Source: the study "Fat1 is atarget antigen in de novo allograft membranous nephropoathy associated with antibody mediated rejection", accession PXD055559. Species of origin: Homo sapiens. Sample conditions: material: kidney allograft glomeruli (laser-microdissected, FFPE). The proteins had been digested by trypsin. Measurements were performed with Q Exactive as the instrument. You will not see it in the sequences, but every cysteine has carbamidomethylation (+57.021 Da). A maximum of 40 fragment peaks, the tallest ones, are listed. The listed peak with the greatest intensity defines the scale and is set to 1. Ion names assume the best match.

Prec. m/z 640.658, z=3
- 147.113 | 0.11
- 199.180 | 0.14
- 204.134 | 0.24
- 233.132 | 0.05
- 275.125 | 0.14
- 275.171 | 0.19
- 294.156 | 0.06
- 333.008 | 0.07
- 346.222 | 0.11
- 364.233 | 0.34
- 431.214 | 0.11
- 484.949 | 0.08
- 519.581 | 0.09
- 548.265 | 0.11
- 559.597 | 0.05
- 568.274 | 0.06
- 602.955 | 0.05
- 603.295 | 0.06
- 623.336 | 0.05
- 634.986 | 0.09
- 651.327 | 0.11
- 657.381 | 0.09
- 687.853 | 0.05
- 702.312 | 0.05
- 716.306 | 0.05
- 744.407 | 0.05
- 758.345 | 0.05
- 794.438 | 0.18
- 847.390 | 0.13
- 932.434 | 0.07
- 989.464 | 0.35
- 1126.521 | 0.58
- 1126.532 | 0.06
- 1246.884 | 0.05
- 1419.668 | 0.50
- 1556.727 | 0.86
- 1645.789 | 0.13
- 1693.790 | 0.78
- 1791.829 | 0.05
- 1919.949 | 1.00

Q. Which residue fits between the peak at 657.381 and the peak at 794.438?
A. The interval measures 137.057 and matches histidine (H), residue mass 137.059.

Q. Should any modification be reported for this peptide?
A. None.

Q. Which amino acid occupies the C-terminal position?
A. K, lysine.

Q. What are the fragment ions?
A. {"147.113": "y1", "199.180": "a2", "204.134": "y2", "275.125": "int(HH)", "275.171": "y3", "294.156": "int(HGV)", "346.222": "b3-H2O", "364.233": "b3", "431.214": "int(HHGV)", "519.581": "y16+++", "548.265": "y6", "634.986": "p-NH3+++", "651.327": "b12++", "657.381": "b6", "794.438": "b7", "847.390": "y17++", "932.434": "y10", "989.464": "y11", "1126.521": "y12", "1419.668": "y15", "1556.727": "y16", "1645.789": "b16", "1693.790": "y17", "1919.949": "p"}

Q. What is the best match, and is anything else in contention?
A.
  LIHHGVHHGANQAGSEAGK (0.99)